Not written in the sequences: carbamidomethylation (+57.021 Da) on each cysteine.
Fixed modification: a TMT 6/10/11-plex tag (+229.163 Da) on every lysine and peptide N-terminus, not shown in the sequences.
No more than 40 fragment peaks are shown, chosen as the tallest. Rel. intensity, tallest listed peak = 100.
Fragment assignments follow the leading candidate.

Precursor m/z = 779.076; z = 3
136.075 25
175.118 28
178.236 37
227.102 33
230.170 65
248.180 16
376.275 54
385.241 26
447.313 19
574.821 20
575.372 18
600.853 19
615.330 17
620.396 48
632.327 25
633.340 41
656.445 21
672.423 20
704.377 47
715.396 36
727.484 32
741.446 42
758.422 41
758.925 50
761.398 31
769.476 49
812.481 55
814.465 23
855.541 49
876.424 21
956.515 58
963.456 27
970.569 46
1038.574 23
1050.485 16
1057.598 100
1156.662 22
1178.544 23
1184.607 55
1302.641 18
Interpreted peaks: 376.28 is y1 +K, 447.31 is y2 +A, 575.37 is y4 +AG, 672.42 is y5 +P, 769.48 is y6 +P, 385.24 is y6(2+), 715.40 is b4, 814.47 is b5 +V, 1302.64 is b9, 136.08 is imm. Y, 230.17 is cleaved tag
Candidate sequences:
- DAWLVTEEEYTPPAGAK [high, 99%]
Modifications: only the fixed ones
Calculated mass: 2334.2149 Da
Explained intensity: 25%
Backbone bonds with an ion: 8 of 16
From protein: Ecm29 proteasome adaptor and scaffold (ECPAS, A0ABI7WG39)
Position in protein: 918-934
Taxon: Felis catus
Measured neutral mass: 2334.206 Da

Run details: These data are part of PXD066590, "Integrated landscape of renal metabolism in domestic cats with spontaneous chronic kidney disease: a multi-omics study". Sampled organism(s): Felis catus. The sample: material: kidney cortex. The digesting enzyme was trypsin. Acquired on Orbitrap Fusion Lumos.